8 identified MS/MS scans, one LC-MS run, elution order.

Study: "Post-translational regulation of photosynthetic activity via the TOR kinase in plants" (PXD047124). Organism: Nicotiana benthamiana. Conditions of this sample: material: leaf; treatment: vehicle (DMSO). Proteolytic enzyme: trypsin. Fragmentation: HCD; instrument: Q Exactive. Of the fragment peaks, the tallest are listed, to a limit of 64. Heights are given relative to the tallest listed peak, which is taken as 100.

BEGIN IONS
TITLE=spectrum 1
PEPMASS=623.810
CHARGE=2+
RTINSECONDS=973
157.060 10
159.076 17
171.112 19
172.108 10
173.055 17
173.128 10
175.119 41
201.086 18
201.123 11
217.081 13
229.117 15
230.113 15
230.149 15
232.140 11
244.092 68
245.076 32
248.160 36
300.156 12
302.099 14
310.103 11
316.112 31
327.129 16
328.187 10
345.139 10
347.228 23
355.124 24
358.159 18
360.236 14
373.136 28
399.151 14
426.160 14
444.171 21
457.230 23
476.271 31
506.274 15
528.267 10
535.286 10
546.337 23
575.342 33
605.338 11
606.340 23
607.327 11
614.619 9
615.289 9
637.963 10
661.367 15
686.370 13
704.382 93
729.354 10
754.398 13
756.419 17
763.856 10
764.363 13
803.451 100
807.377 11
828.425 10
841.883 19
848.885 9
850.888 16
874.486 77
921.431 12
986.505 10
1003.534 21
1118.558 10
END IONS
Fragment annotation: y2 at 248.160, y3 at 347.228, y4 at 476.271, y5 at 575.342, y6 at 704.382, y7 at 803.451, y8 at 874.486, y9 at 1003.534, y10 at 1118.558, b3 at 244.092, b4 at 373.136, b5 at 444.171, y2-H2O at 230.149, y6-H2O at 686.370, y9-NH3 at 986.505, b4-H2O at 355.124, b5-H2O at 426.160, a4 at 345.139, internal-AV at 171.112, internal-GD at 173.055, internal-VT-CO at 173.128, internal-EA at 201.086, internal-VT at 201.123, internal-DE-CO at 217.081, internal-VE at 229.117, internal-DE at 245.076, internal-EAV at 300.156, internal-GDE at 302.099, internal-DEA at 316.112, internal-VEV at 328.187, internal-EVE at 358.159, internal-VEVE at 457.230
Proposed peptide: AGDEAVEVEVTK, very high, 99%
Precursor neutral mass: 1245.605 Da | Order not shown by the fragments: A1-G2, T11-K12

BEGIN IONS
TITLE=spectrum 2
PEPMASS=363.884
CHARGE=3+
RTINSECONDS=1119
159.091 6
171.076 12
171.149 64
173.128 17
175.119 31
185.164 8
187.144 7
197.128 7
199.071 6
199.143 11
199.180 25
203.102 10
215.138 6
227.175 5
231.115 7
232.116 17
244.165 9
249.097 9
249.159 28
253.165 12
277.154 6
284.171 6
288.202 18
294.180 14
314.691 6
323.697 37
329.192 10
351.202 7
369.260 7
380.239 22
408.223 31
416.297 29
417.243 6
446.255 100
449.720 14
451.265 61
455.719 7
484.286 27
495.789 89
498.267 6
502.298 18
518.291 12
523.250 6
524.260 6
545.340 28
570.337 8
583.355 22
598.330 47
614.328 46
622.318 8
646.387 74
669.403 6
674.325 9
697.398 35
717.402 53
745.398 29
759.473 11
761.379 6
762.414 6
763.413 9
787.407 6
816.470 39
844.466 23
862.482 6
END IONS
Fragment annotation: y2 at 294.180, y3 at 351.202, y4 at 408.223, y5 at 523.250, y6 at 622.318, y8(2+) at 446.255, y9(2+) at 495.789, b2 at 199.143, y2-NH3 at 277.154, a2 at 171.149, internal-VLR at 369.260, internal-LRVD at 484.286
Proposed peptide: VVLRVDGGFK, very high, 99%
Precursor neutral mass: 1088.630 Da | Order not shown by the fragments: L3-R4, F9-K10

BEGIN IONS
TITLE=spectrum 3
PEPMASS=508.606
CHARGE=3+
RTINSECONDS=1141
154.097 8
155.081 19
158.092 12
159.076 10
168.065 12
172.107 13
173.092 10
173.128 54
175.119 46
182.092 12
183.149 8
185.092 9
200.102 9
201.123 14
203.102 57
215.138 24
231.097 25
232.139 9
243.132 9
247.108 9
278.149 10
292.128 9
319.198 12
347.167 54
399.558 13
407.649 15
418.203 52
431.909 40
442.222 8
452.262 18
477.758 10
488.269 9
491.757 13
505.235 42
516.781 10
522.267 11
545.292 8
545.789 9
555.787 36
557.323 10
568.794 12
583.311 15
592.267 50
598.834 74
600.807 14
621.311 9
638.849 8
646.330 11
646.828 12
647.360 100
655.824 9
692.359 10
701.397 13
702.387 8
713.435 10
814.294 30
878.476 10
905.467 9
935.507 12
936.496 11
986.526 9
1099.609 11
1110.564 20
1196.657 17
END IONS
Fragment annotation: y3 at 319.198, y9 at 986.526, y10 at 1099.609, y11 at 1196.657, y11(2+) at 598.834, y11(3+) at 399.558, y12(2+) at 647.360, y12(3+) at 431.909, b2 at 231.097, y12-NH3(2+) at 638.849, b9-H2O(2+) at 488.269, a2 at 203.102
Proposed peptide: TEPPLEGRLPDATK, high, 90%
Precursor neutral mass: 1522.796 Da | Order not shown by the fragments: T1-E2, E6-D11, A12-K14

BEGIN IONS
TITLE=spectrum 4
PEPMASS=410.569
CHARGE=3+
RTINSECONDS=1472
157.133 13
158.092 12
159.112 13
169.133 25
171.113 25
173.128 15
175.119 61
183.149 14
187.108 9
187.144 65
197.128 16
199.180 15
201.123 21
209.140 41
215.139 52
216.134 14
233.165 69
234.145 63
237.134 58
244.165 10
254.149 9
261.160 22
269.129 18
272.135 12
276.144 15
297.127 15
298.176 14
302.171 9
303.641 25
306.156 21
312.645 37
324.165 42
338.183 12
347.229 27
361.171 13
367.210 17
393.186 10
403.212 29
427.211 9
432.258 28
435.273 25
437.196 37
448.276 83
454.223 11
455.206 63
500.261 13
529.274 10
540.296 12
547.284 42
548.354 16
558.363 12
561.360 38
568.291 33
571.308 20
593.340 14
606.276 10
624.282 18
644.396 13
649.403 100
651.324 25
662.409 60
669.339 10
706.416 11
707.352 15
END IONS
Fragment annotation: y2 at 234.145, y3 at 347.229, y4 at 448.276, y5 at 561.360, y6 at 662.409, b2 at 237.134, b3 at 324.165, b4 at 455.206, b5 at 568.291, b6 at 669.339, y2-H2O at 216.134, y6-H2O at 644.396, b3-H2O at 306.156, b4-H2O at 437.196, b6-H2O at 651.324, a2 at 209.140, a4 at 427.211, a5 at 540.296, internal-TLS at 302.171
Proposed peptide: HVSMITITLSK, very high, 99%
Precursor neutral mass: 1228.685 Da | Order not shown by the fragments: H1-V2, S10-K11

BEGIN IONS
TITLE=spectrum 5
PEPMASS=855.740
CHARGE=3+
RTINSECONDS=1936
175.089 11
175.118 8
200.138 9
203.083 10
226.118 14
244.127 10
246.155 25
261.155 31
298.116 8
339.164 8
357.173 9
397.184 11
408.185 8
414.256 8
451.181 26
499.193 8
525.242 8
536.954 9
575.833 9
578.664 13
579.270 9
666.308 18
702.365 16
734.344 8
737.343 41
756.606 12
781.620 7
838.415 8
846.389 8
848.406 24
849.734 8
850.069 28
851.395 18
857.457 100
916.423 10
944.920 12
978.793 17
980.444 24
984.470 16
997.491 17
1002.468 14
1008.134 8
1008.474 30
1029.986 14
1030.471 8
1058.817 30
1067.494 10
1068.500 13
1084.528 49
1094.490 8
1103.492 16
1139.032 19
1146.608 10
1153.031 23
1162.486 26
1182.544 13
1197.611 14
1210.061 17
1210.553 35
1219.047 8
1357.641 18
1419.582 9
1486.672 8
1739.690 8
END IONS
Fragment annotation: y2 at 261.155, y7(2+) at 414.256, y10 at 1146.608, y13(2+) at 702.365, b2 at 203.083, b8 at 916.423, b10 at 1162.486, b13 at 1419.582, b20(2+) at 1103.492, b21(2+) at 1153.031, b22(2+) at 1210.061, y2-NH3 at 244.127, b20-H2O(2+) at 1094.490, a2 at 175.089, p-H2O(3+) at 849.734, p-NH3(3+) at 850.069, b22(2+) iso1 at 1210.553
Proposed peptide: AMEDAIREMDGAEFGDRPITVNK, high, 90%
Precursor neutral mass: 2564.198 Da | Order not shown by the fragments: A1-M2, E3-E8, M9-D10, G11-E13, F14-D16, R17-T20

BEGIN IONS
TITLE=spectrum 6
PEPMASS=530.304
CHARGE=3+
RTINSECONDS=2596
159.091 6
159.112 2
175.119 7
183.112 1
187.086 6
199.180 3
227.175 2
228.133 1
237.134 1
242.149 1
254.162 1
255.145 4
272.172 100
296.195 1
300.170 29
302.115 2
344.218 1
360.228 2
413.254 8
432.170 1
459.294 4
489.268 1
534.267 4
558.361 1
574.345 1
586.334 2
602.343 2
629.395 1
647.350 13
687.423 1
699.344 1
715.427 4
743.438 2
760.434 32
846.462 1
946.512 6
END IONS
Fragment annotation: y4 at 360.228, y5 at 459.294, y6 at 558.361, y7 at 629.395, y8 at 743.438, b6 at 602.343, b7 at 715.427, b8 at 846.462, a6 at 574.345
Proposed peptide: AGFRGILMNAVVAAAK, high, 90%
Precursor neutral mass: 1587.890 Da | Order not shown by the fragments: A1-I6, A13-K16

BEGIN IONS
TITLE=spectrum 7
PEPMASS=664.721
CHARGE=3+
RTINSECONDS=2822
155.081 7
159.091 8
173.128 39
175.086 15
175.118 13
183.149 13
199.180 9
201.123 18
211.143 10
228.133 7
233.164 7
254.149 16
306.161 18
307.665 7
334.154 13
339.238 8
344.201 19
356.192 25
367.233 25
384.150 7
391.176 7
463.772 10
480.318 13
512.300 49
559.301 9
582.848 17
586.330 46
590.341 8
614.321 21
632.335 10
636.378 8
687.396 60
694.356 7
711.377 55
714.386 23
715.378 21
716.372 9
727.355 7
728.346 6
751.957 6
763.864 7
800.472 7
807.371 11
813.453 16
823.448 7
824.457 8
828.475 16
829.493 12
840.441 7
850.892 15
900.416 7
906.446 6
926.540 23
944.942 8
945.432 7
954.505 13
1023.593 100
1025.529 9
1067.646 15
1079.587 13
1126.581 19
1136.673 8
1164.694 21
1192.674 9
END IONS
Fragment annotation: y5 at 590.341, y6 at 687.396, y6(2+) at 344.201, y7 at 800.472, y10 at 1067.646, y11 at 1164.694, y11(2+) at 582.848, b2 at 211.143, b7 at 828.475, b10 at 1079.587, b11 at 1192.674, a2 at 183.149, internal-PPYPLF at 715.378
Proposed peptide: LPPYPLFPPGLIPGMVRK, high, 90%
Precursor neutral mass: 1991.141 Da | Order not shown by the fragments: L1-P2, P3-F7, P9-G10, G14-K18

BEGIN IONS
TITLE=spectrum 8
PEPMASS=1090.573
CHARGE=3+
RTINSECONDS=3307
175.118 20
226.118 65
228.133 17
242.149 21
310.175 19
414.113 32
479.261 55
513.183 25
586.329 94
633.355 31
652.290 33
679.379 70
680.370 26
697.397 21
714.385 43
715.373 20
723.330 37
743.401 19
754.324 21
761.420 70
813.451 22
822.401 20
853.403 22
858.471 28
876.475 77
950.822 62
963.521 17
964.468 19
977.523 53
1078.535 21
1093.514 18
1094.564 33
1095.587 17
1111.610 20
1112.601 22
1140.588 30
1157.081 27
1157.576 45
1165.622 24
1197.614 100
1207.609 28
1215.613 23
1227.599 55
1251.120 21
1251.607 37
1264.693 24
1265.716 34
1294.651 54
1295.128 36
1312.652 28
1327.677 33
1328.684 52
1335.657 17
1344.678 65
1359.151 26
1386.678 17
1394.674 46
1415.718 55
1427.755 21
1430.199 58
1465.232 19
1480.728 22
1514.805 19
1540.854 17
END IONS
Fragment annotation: y2 at 310.175, y7 at 876.475, y8 at 977.523, y9 at 1140.588, y10 at 1197.614, y11 at 1344.678, y12 at 1415.718, y13 at 1514.805, b7 at 761.420, b8 at 858.471, b18(2+) at 963.521, y5-NH3 at 633.355, b7-H2O at 743.401
Proposed peptide: FTDVGKLPPPVLQFSEVAFGYTPENLIYK, high, 90%
Precursor neutral mass: 3268.697 Da | Order not shown by the fragments: F1-L7, P9-E16, P23-I27, Y28-K29